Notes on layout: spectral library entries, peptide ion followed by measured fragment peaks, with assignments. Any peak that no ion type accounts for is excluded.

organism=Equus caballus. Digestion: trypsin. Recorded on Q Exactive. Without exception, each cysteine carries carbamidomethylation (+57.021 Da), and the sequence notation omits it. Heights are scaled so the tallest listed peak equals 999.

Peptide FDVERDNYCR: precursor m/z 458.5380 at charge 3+
x=102.056 y=32 = imm. E
x=112.088 y=41 = imm. R-NH3
x=120.082 y=999 = imm. F
x=133.044 y=68 = imm. C(cam)
x=136.076 y=103 = imm. Y
x=158.093 y=35 = y1-NH3
x=175.120 y=119 = y1
x=187.109 y=78 = internal DV-CO
x=201.124 y=22 = internal VE-CO
x=215.104 y=30 = internal DV
x=229.119 y=16 = internal VE
x=235.109 y=61 = a2
x=263.104 y=32 = b2
x=318.125 y=25 = y2-NH3
x=335.152 y=22 = y2
x=442.196 y=44 = y6^2+
x=498.215 y=21 = y3
x=506.719 y=60 = y7^2+
x=556.254 y=243 = y8^2+
x=605.258 y=19 = y9-NH3^2+
x=612.258 y=43 = y4
x=613.767 y=227 = y9^2+
x=727.286 y=48 = y5
x=866.362 y=20 = y6-NH3
x=995.402 y=31 = y7-NH3
Certainty: near certain, 99%

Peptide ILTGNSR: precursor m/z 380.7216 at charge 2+
x=112.088 y=60 = imm. R-NH3
x=158.093 y=67 = y1-NH3
x=159.077 y=45 = internal TG
x=175.120 y=152 = y1
x=199.181 y=513 = a2
x=227.176 y=96 = b2
x=245.125 y=69 = y2-NH3
x=262.152 y=39 = y2
x=273.120 y=26 = internal TGN
x=359.168 y=50 = y3-NH3
x=360.152 y=26 = internal TGNS
x=433.217 y=181 = y4
x=516.256 y=53 = y5-H2O
x=517.239 y=68 = y5-NH3
x=534.266 y=999 = y5
x=629.338 y=118 = y6-H2O
x=647.350 y=330 = y6
Certainty: near certain, 99%